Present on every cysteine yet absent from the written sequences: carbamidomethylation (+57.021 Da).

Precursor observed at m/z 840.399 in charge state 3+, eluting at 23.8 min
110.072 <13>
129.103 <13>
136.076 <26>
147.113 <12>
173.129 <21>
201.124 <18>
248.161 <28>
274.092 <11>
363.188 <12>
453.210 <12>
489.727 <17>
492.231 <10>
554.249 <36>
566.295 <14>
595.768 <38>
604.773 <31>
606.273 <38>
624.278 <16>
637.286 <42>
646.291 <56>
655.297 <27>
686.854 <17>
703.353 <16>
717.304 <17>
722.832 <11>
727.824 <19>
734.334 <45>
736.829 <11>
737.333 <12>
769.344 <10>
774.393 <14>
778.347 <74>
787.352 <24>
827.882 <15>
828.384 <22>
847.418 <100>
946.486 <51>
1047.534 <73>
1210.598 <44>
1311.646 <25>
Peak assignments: 110.072 = H immonium | 129.103 = y1-18 | 136.076 = Y immonium | 147.113 = y1 | 173.129 = a2 | 201.124 = b2 | 248.161 = y2 | 363.188 = y3 | 453.210 = b4 | 489.727 = b9^2+ | 492.231 = y4 | 554.249 = b10^2+ | 566.295 = b5 | 595.768 = b11-18^2+ | 604.773 = b11^2+ | 606.273 = y5 | 646.291 = b12-18^2+ | 655.297 = b12^2+ | 703.353 = b6 | 717.304 = y6-17 | 727.824 = b13-18^2+ | 734.334 = y6 | 736.829 = b13^2+ | 737.333 = b13^2+ isotope | 774.393 = b7 | 778.347 = b14-18^2+ | 787.352 = b14^2+ | 827.882 = b15-18^2+ | 828.384 = b15-18^2+ isotope | 847.418 = y7 | 946.486 = y8 | 1047.534 = y9 | 1210.598 = y10 | 1311.646 = y11
Best hit: VTDHIHAGM(ox)ETTYTVLQNEDTK
Probability: 0.99
Mods: oxidation on M9 | Molecular formula: C106H167N29O40S | Share of listed intensity explained: 90% | Bond coverage: 18 of 21 | Organism: Homo sapiens | Order taken from the database: V1-T2, D3-H4, G8-M9

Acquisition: Material from Homo sapiens was analysed. Sample details: material: blood plasma. Method used for fragmentation: HCD.